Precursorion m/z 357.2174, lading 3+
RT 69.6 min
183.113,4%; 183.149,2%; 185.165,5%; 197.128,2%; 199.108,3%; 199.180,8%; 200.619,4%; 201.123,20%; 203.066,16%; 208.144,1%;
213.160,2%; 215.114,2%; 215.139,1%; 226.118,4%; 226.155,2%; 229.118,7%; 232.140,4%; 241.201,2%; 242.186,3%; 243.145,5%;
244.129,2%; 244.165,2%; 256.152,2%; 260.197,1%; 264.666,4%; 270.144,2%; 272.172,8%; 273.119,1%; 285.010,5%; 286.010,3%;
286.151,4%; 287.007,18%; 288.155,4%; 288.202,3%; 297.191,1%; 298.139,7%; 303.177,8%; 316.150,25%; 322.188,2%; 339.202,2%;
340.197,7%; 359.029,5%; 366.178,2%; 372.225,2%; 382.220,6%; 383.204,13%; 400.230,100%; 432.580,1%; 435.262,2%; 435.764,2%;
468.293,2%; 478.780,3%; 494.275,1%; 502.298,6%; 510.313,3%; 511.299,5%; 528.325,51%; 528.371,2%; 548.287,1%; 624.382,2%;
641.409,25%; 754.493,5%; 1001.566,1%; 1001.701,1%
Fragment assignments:
183.113	b2-H2O
200.619	y4^2+
201.123	b2
203.066	internal-SD
215.114	y2-NH3
226.118	internal-PAG
226.155	internal-KP
229.118	internal-DL
232.140	y2
242.186	internal-IK
256.152	y5-NH3^2+
264.666	y5^2+
286.151	y3-NH3
288.155	a3
297.191	internal-KPA
298.139	b3-H2O
303.177	y3
316.150	b3
382.220	y4-H2O
383.204	y4-NH3
400.230	y4
435.262	y8^2+
435.764	y8^2+ isotope
478.780	y9^2+
511.299	y5-NH3
528.325	y5
624.382	y6-NH3
641.409	y6
754.493	y7
Peptide call: LSDLIKPAGR, probability 99%
Mods: none
Calculated mass: 1068.6291 Da
Explained intensity: 74%
Cleavages seen: 8 of 9
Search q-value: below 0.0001
Source protein: Oxaloacetate decarboxylase, alpha subunit (oadA, Q8KE56)
Protein positions: 496-505
Measured neutral mass: 1068.630 Da
Stretches of unproven order: G9-R10

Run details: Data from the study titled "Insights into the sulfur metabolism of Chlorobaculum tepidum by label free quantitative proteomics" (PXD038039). Organism(s): Chlorobaculum tepidum TLS. Digestion: trypsin. How were the ions fragmented? By HCD.